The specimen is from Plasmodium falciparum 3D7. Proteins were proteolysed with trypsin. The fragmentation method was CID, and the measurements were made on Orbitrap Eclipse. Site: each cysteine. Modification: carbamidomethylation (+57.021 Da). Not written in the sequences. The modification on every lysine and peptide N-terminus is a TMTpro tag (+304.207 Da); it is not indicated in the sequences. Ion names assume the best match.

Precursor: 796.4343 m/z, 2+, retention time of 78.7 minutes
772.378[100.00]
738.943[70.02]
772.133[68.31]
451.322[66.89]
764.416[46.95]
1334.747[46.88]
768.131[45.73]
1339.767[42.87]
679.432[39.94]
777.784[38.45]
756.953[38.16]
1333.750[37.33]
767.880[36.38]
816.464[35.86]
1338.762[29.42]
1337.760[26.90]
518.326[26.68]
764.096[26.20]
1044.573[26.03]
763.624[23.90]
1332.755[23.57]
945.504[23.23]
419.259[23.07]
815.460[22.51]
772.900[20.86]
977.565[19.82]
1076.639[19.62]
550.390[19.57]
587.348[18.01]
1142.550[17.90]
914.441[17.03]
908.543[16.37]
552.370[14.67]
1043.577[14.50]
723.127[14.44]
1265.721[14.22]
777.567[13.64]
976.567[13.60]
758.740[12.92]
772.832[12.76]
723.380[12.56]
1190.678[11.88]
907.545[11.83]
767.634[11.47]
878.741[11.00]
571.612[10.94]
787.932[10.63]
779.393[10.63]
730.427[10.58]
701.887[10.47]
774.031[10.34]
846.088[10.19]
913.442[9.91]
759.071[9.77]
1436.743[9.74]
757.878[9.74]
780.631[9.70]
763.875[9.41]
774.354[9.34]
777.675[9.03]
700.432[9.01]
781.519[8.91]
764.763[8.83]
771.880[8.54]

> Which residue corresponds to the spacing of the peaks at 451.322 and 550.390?
The two peaks differ by 99.068; this matches valine (V), residue mass 99.068.

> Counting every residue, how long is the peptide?
The peptide is 8 residues long.

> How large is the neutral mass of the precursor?
Computed: 1590.854 Da. Method: (m/z − 1.00728) × 2.

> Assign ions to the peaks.
- 451.322: y1
- 550.390: y2
- 679.432: y3
- 907.545: y5
- 419.259: b1
- 518.326: b2
- 913.442: b5
- 976.567: y6-H3PO4
- 587.348: b3-H3PO4
- 700.432: b4-H3PO4
- 815.460: b5-H3PO4
- 1043.577: b7-H3PO4

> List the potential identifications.
NVS(ph)LDEVK
Confidence: 99%

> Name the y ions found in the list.
y1, y2, y3 and y5.

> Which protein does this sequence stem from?
Uncharacterized protein (PF3D7_0530300, C0H4G8), residues 277 to 284.

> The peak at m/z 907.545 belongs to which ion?
The signal at m/z 907.545 is annotated y5: the last 5 residues (LDEVK), charge 1+.